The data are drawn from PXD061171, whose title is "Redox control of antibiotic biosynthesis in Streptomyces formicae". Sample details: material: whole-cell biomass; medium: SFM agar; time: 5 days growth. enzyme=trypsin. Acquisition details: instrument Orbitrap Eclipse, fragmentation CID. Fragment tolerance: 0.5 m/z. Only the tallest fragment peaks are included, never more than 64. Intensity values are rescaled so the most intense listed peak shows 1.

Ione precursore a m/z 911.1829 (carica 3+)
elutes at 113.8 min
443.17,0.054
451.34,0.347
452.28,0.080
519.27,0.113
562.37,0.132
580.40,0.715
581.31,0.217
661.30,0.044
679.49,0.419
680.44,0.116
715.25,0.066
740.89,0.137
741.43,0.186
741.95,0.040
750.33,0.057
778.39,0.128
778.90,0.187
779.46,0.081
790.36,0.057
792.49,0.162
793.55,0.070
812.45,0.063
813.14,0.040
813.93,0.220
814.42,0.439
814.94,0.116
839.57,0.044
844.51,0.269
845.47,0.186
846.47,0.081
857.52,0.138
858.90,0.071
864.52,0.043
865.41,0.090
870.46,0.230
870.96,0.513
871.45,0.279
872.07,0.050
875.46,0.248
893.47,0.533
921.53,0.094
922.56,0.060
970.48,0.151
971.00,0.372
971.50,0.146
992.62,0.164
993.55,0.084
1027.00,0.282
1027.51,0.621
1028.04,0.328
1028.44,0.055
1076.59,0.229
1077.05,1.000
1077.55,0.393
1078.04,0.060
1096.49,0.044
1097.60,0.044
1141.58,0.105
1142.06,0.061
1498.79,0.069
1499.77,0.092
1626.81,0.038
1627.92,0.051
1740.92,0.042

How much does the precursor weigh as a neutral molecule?
Using (m/z − 1.00728) × 3, the mass is 2730.527 Da.

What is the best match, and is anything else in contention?
[+304.2071]-IDPDVPVEETVGAIAELVEK[+304.2071]
How sure: high

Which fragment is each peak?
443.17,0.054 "?"
451.34,0.347 "y1"
452.28,0.080 "y1 13C"
519.27,0.113 "?"
562.37,0.132 "y2-H2O"
580.40,0.715 "y2"
581.31,0.217 "y2 13C"
661.30,0.044 "?"
679.49,0.419 "y3"
680.44,0.116 "y3 13C"
715.25,0.066 "?"
740.89,0.137 "b11-H2O^2"
741.43,0.186 "?"
741.95,0.040 "?"
750.33,0.057 "?"
778.39,0.128 "?"
778.90,0.187 "b12^2"
779.46,0.081 "?"
790.36,0.057 "?"
792.49,0.162 "y4"
793.55,0.070 "y4 13C"
812.45,0.063 "?"
813.14,0.040 "?"
813.93,0.220 "?"
814.42,0.439 "b13^2"
814.94,0.116 "?"
839.57,0.044 "?"
844.51,0.269 "b5"
845.47,0.186 "b5 13C"
846.47,0.081 "?"
857.52,0.138 "?"
858.90,0.071 "?"
864.52,0.043 "?"
865.41,0.090 "?"
870.46,0.230 "?"
870.96,0.513 "b14^2"
871.45,0.279 "?"
872.07,0.050 "?"
875.46,0.248 "?"
893.47,0.533 "?"
921.53,0.094 "y5"
922.56,0.060 "y5 13C"
970.48,0.151 "?"
971.00,0.372 "b16^2"
971.50,0.146 "?"
992.62,0.164 "y6"
993.55,0.084 "y6 13C"
1027.00,0.282 "?"
1027.51,0.621 "b17^2"
1028.04,0.328 "?"
1028.44,0.055 "?"
1076.59,0.229 "?"
1077.05,1.000 "b18^2"
1077.55,0.393 "?"
1078.04,0.060 "?"
1096.49,0.044 "?"
1097.60,0.044 "?"
1141.58,0.105 "b19^2 or a8"
1142.06,0.061 "?"
1498.79,0.069 "b11"
1499.77,0.092 "?"
1626.81,0.038 "b13"
1627.92,0.051 "?"
1740.92,0.042 "?"